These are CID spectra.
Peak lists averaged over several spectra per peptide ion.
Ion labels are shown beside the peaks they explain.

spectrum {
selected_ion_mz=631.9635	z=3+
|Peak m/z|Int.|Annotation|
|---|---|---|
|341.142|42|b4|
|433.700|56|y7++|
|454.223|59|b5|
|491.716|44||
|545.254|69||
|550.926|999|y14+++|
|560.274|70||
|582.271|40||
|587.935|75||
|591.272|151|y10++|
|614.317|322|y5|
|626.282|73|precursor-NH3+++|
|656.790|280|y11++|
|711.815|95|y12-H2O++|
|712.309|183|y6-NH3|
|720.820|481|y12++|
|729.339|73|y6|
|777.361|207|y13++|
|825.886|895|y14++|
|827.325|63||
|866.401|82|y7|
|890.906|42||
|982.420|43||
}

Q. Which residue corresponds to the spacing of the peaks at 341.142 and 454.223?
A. The residue mass of leucine or isoleucine (L/I) is 113.084, which matches the gap of 113.081.

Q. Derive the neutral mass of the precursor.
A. 1892.869 Da, from (m/z − 1.00728) × 3.

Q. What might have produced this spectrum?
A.
- GGEPIQMSIDHDPNVER	confident